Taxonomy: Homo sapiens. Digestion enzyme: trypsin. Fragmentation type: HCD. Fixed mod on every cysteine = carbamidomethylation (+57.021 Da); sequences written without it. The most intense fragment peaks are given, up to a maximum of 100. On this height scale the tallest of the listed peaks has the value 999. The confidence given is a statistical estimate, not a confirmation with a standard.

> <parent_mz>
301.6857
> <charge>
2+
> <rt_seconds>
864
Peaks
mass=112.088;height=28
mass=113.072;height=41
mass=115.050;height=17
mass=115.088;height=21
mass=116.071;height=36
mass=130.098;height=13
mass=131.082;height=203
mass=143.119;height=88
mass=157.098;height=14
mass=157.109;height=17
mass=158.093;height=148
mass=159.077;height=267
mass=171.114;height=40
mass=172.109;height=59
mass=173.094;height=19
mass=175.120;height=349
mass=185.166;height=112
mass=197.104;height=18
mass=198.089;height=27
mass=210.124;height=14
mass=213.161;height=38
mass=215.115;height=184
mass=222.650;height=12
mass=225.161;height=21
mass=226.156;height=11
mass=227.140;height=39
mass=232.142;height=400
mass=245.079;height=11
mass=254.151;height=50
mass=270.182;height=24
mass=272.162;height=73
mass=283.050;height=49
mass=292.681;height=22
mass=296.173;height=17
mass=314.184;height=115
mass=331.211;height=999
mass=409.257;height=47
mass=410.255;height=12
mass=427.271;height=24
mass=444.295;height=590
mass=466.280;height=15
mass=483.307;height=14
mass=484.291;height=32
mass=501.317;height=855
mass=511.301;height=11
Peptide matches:
1. TGLVGR (prob. 0.99)
Modifications: none
Calculated mass: 601.3548 Da
Backbone bonds with an ion: 5 of 5
Precursor neutral mass: 601.357 Da
Explained peaks: 112.088 = Imm-R-NH3, 131.082 = a(2), 143.119 = int(GL-CO), 157.098 = int(VG), 157.109 = y(1)-H2O, 158.093 = y(1)-NH3, 159.077 = b(2), 171.114 = int(GL), 175.120 = y(1), 185.166 = int(LV-CO), 213.161 = int(LV), 215.115 = y(2)-NH3, 222.650 = y(4)++, 232.142 = y(2), 254.151 = b(3)-H2O, 270.182 = int(GLV), 272.162 = b(3), 292.681 = precursor-H2O++, 314.184 = y(3)-NH3, 331.211 = y(3), 427.271 = y(4)-NH3, 444.295 = y(4), 484.291 = y(5)-NH3, 501.317 = y(5)